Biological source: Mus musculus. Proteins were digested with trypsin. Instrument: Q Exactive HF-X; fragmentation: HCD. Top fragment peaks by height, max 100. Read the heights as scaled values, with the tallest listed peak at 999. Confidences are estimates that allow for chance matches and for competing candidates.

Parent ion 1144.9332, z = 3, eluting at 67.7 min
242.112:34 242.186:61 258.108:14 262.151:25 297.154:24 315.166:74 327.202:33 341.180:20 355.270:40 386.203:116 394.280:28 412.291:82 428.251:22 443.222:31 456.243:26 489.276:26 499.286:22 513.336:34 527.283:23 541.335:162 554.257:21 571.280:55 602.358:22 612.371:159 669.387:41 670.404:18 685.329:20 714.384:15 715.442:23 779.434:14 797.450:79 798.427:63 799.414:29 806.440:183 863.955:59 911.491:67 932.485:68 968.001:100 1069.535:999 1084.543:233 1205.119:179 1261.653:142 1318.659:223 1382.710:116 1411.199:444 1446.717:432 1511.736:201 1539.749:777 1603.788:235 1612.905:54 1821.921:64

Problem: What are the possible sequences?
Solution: LIKGEAGQNLLETMAHDRLSQSGHMLLNLSR (99%)

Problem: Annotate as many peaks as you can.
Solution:
242.186 internal-IK
258.108 internal-GEA
262.151 y2
297.154 internal-KGE-H2O
315.166 internal-KGE
355.270 b3
386.203 internal-KGEA
394.280 b4-H2O
412.291 b4
428.251 internal-IKGE
456.243 b9++
489.276 y4
513.336 a5
541.335 b5
602.358 y5
612.371 b6
669.387 b7
715.442 y6
779.434 b8-H2O
797.450 b8
806.440 y14++
863.955 y15++
911.491 b9
932.485 y16++
968.001 y17++
1069.535 y29+++
1205.119 y21++
1261.653 y22++
1318.659 y23++
1382.710 y24++
1411.199 y25++
1446.717 y26++
1539.749 y28++
1603.788 y29++
1821.921 b17